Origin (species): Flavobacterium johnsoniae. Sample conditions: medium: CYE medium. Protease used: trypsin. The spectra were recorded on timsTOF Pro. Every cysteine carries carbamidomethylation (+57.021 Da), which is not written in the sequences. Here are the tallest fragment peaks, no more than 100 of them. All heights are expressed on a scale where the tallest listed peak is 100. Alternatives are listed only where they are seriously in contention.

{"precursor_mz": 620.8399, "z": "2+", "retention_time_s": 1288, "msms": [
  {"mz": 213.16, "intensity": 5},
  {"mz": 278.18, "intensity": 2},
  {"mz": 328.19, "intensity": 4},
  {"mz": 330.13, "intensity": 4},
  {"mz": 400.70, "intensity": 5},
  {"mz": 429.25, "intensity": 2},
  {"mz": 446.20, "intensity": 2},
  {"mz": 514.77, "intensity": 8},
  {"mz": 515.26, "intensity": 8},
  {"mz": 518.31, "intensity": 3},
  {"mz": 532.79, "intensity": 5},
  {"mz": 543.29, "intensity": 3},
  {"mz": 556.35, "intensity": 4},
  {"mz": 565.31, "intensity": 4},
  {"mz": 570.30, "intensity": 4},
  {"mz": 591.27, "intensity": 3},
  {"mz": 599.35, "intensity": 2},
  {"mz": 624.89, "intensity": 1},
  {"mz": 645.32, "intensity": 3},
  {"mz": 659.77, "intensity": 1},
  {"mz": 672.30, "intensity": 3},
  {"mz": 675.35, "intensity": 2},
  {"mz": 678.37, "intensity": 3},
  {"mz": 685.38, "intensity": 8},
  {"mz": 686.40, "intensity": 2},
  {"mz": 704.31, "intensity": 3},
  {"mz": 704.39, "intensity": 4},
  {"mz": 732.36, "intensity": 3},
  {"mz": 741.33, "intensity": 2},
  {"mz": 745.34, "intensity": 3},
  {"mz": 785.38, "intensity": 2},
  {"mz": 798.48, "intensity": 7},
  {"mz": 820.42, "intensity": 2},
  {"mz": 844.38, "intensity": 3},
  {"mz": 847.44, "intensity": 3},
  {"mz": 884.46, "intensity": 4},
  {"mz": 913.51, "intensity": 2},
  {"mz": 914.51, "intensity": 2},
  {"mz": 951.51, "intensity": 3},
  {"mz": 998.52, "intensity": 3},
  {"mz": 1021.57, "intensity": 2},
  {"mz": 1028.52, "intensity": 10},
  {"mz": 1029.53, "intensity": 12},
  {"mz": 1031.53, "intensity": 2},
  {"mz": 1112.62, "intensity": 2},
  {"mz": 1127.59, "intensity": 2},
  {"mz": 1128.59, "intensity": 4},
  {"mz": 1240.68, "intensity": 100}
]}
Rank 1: IVN[Deamidated]DLEKPSPK (confident, 99%)
Mods: deamidation on N3; Chemical formula: C55H93N13O19; Intensity explained: 63%; Cleavages seen: 6 of 10; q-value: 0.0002; Neutral mass: 1239.665 Da
Labelled peaks: 213.16 = b2, 328.19 = b3, 514.77 = y9²⁺, 515.26 = y9²⁺ iso1, 556.35 = y5, 685.38 = y6, 798.48 = y7, 913.51 = y8, 914.51 = y8 iso1, 1028.52 = y9, 1029.53 = y9 iso1, 1127.59 = y10, 1240.68 = precursor